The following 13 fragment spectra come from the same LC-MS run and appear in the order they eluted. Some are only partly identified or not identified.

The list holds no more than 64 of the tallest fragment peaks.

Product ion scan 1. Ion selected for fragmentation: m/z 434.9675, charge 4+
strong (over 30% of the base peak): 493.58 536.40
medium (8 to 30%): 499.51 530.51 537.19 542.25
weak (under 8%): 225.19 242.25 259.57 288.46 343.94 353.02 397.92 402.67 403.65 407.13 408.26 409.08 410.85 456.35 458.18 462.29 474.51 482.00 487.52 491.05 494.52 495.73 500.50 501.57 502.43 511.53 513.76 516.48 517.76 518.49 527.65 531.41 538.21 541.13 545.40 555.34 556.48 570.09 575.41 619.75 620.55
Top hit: none found
Measured neutral mass: 1735.841 Da

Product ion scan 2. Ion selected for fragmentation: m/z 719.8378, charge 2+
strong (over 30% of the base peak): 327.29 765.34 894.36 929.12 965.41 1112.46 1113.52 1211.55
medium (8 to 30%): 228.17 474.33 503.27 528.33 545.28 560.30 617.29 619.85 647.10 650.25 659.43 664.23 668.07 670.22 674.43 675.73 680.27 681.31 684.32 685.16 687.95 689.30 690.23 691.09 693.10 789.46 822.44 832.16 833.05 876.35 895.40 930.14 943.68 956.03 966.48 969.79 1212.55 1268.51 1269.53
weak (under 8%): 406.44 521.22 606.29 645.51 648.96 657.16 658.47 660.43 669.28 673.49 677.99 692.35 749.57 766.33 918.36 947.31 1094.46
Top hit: [Carbamidomethyl]-IGVFAEDEDTTGK (high, 85%); or anything else (very low, 15%)
Calculated mass: 1437.6624 Da
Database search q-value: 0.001
Measured neutral mass: 1437.661 Da
Marked peaks:
228.17	b2
327.29	b3
474.33	b4
503.27	y5-18
521.22	y5
528.33	b5-17
545.28	b5
606.29	y11^2
650.25	y6
674.43	b6
765.34	y7
766.33	y7 isotope
789.46	b7
876.35	y8-18
894.36	y8
895.40	y8 isotope
918.36	b8
947.31	y9-18
965.41	y9
966.48	y9 isotope
1094.46	y10-18
1112.46	y10
1113.52	y10 isotope
1211.55	y11
1212.55	y11 isotope
1268.51	y12
1269.53	y12 isotope

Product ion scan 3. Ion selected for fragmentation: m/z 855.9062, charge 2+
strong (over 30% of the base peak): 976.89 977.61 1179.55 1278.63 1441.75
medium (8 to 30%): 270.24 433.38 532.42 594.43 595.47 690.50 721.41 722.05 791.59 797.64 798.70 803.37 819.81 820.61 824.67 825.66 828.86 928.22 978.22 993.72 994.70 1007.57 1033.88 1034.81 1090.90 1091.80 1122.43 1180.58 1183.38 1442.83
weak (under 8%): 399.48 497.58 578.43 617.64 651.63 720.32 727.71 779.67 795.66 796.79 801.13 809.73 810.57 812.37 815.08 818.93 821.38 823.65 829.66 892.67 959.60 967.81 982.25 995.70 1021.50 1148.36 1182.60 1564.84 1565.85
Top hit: [Carbamidomethyl]-IVYVGDDTTDEDAIK (moderate, 70%); or anything else (very low, 30%)
Measured neutral mass: 1709.798 Da
Marked peaks:
270.24	b2
433.38	b3
532.42	b4
690.50	y6
721.41	y13^2
791.59	y7
1007.57	y9
1021.50	b9
1122.43	y10
1179.55	y11
1180.58	y11 isotope
1278.63	y12
1441.75	y13
1442.83	y13 isotope
1564.84	b14
1565.85	b14 isotope

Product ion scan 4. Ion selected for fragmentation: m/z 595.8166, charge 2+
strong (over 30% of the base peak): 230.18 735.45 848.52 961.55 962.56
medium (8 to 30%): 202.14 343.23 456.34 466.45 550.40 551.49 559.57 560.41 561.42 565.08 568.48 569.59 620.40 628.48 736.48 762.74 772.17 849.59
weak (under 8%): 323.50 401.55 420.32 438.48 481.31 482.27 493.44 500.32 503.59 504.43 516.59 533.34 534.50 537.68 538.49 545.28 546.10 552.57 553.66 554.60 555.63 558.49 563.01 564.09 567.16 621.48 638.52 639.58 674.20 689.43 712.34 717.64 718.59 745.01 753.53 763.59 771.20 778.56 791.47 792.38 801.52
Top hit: [Carbamidomethyl]-TALLDSLSGEK (very low, 30%); or anything else (moderate, 70%)
Measured neutral mass: 1189.619 Da
Marked peaks:
202.14	a2
230.18	b2
343.23	b3
420.32	y4
438.48	b4-18
456.34	b4
481.31	y9^2
533.34	y5
620.40	y6
621.48	y6 isotope
735.45	y7
736.48	y7 isotope
753.53	b7-18
848.52	y8
849.59	y8 isotope
961.55	y9
962.56	y9 isotope

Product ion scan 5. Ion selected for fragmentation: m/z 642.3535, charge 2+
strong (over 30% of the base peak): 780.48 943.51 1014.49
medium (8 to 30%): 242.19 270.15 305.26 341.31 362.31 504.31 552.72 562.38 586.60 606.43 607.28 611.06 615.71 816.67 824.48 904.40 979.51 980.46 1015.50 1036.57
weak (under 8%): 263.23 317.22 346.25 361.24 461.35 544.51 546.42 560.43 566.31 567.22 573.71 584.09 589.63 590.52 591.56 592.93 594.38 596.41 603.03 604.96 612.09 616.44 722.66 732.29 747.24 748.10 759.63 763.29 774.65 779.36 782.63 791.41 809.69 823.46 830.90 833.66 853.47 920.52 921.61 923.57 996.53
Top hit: [Carbamidomethyl]-VIAYFATVGASK (low, 60%); or anything else (low, 40%)
Measured neutral mass: 1282.692 Da
Marked peaks:
242.19	a2
270.15	b2
305.26	y3
317.22	y7^2
341.31	b3
362.31	y4
461.35	y5
504.31	b4
562.38	y6
616.44	y7-17
780.48	y8
823.46	b7
943.51	y9
979.51	b9
980.46	b9 isotope
996.53	y10-18
1014.49	y10
1015.50	y10 isotope

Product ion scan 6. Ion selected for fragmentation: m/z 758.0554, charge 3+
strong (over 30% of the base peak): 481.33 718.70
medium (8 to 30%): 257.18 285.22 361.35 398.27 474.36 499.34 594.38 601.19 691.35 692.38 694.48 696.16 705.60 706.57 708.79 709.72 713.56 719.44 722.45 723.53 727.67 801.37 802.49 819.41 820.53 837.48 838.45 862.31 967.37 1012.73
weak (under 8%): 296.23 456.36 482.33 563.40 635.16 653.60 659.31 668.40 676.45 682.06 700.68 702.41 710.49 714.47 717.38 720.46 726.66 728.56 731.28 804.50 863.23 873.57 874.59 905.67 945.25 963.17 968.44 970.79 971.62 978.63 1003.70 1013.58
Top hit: TFVTTSTVPGSQVYIQE[Carbamidomethyl]TTR (very low, 35%); or anything else (moderate, 65%)
Measured neutral mass: 2271.144 Da
Marked peaks:
563.40	y4
691.35	y5
718.70	y12^2
804.50	y6
819.41	b8-18
820.53	b8-18 isotope
837.48	b8
838.45	b8 isotope
862.31	y15^2
963.17	y17^2
967.37	y7
968.44	y7 isotope
1012.73	y18^2

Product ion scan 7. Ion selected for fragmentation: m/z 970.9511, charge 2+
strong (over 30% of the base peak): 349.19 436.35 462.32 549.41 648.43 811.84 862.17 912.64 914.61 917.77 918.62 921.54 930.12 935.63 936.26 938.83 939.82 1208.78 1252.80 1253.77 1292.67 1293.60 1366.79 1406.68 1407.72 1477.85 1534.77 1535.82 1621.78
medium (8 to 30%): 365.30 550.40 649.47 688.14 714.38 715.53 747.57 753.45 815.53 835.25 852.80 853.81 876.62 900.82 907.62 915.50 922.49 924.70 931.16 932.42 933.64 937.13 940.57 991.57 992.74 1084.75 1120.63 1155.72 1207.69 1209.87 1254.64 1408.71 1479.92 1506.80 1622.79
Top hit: unassigned
Measured neutral mass: 1939.888 Da

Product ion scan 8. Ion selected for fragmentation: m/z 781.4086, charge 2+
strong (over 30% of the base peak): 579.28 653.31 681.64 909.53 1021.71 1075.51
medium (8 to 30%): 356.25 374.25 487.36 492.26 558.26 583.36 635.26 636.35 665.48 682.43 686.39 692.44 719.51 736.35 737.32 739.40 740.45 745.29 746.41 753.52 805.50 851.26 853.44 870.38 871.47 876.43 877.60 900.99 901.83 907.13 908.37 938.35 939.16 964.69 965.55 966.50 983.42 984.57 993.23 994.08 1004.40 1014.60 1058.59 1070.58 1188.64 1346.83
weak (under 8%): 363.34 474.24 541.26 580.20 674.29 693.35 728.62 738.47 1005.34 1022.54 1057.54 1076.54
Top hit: [Carbamidomethyl]-SASAIAQALLSESEK (moderate, 65%); or anything else (very low, 35%)
Measured neutral mass: 1560.803 Da
Marked peaks:
356.25	b4-18
363.34	y3
374.25	b4
474.24	y4-18
487.36	b5
492.26	y4
541.26	b6-17
558.26	b6
579.28	y5
580.20	y5 isotope
674.29	y6-18
686.39	b7
692.44	y6
693.35	y6 isotope
739.40	b8-18
805.50	y7
853.44	b9-17
870.38	b9
871.47	b9 isotope
876.43	y8
877.60	y8 isotope
966.50	b10-17
983.42	b10
984.57	b10 isotope
1004.40	y9
1005.34	y9 isotope
1057.54	y10-18
1058.59	y10-17
1070.58	b11
1075.51	y10
1076.54	y10 isotope
1188.64	y11
1346.83	y13

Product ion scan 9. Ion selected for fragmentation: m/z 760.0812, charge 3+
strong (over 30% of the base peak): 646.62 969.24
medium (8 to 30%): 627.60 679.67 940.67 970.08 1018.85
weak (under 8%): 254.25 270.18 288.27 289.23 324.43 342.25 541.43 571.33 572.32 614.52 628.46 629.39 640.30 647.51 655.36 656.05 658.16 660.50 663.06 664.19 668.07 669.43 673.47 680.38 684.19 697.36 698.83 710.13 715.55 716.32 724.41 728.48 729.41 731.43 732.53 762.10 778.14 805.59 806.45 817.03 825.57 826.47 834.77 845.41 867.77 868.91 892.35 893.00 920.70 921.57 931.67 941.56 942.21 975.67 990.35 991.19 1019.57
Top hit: EIVPGDLVEVSVGD[Carbamidomethyl]KIPADIR (low, 45%); or EIVPGDLVE[Carbamidomethyl]VSVGDKIPADIR (very low, 10%); or EIVPGDLVEVSVGDK[Carbamidomethyl]IPADIR (very low, 10%); or EIVPGDLVEVSVGDKIPAD[Carbamidomethyl]IR (very low, 5%); or anything else (very low, 30%)
The peaks do not settle the modification site.
Measured neutral mass: 2277.222 Da
Marked peaks, taking the likeliest candidate:
288.27	y2
571.33	y5
572.32	y5 isotope
646.62	y18^3
679.67	y19^3
728.48	y13^2
778.14	y14^2
825.57	y15-18^2
834.77	y15^2
920.70	y17^2
969.24	y18^2
1018.85	y19^2

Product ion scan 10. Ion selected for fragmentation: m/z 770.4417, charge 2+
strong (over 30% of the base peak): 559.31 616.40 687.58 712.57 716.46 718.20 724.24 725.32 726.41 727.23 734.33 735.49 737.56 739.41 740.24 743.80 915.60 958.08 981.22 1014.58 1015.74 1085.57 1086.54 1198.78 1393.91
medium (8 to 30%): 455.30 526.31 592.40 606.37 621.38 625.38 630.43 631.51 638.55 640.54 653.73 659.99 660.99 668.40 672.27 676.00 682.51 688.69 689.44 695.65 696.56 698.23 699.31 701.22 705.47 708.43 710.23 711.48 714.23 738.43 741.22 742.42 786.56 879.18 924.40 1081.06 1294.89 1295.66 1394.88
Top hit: AQAAIAVEVAE[Carbamidomethyl]ALVK (moderate, 65%); or AQAAIAVE[Carbamidomethyl]VAEALVK (very low, 5%); or anything else (very low, 30%)
The peaks do not settle the modification site.
Measured neutral mass: 1538.869 Da
Marked peaks, taking the likeliest candidate:
455.30	b5
526.31	b6
616.40	y5
625.38	b7
687.58	y6
786.56	y7
915.60	y8
924.40	b10
1014.58	y9
1085.57	y10
1086.54	y10 isotope
1198.78	y11
1294.89	b13
1393.91	b14
1394.88	b14 isotope

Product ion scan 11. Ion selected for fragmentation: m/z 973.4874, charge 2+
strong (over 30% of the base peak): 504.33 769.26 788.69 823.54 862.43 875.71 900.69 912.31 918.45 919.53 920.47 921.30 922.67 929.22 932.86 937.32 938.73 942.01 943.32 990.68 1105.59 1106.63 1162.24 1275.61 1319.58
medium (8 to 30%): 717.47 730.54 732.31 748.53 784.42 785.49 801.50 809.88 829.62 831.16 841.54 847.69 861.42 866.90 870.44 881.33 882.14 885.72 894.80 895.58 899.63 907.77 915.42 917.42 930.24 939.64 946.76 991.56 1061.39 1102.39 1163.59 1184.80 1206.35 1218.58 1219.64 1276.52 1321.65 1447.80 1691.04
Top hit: no peptide assigned
Measured neutral mass: 1944.960 Da

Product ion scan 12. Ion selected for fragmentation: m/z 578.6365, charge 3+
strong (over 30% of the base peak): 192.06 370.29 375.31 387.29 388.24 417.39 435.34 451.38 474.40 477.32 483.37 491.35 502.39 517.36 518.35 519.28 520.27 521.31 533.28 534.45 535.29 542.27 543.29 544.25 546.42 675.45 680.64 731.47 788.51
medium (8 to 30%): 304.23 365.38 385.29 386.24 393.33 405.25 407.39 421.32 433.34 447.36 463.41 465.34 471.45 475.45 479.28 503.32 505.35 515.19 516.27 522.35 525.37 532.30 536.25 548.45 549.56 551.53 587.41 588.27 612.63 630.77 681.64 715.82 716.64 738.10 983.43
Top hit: ELVEFLTEE[Carbamidomethyl]IVAER (very low, 15%); or ELVEFLTE[Carbamidomethyl]EIVAER (very low, 10%); or [Carbamidomethyl]-ELVEFLTEEIVAER (very low, 10%); or anything else (moderate, 65%)
The peaks do not settle the modification site.
Measured neutral mass: 1732.888 Da
Marked peaks, taking the likeliest candidate:
304.23	y2
375.31	y3
474.40	y4
475.45	y4 isotope
502.39	y8^2
587.41	y5
630.77	b10^2
680.64	b11^2
715.82	b12^2
731.47	b6

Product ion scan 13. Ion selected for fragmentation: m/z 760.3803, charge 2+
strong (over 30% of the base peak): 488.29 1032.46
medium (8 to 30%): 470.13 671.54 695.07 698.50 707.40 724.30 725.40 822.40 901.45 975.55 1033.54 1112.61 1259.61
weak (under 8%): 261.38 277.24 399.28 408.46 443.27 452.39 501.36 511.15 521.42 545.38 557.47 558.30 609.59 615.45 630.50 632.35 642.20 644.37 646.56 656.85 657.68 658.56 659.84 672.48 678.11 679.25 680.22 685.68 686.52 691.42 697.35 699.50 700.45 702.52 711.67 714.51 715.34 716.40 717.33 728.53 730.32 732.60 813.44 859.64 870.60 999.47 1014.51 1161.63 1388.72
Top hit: ASSLEPLDE[Carbamidomethyl]LFEL (moderate, 65%); or ASSLEPLD[Carbamidomethyl]ELFEL (very low, 10%); or anything else (very low, 25%)
The peaks do not settle the modification site.
Measured neutral mass: 1518.746 Da
Marked peaks, taking the likeliest candidate:
470.13	b5-18
488.29	b5
521.42	y4
698.50	b7
699.50	b7 isotope
707.40	y5
813.44	b8
822.40	y6
999.47	b9
1014.51	y8-18
1032.46	y8
1033.54	y8 isotope
1112.61	b10
1161.63	y9
1259.61	b11
1388.72	b12

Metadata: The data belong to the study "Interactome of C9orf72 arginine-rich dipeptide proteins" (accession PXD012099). Source organism: Drosophila melanogaster. Sample details: material: brain (adult neurons); genotype: elavGS-driven polyPR (90-100 repeats) with GSTAP tag; treatment: bait: polyPR; extract: tandem affinity purification (GSTAP). Enzymatic digestion was performed using trypsin. MS/MS on LTQ Orbitrap Velos, fragmentation by CID. MS2 resolution: low (0.5 m/z tolerance).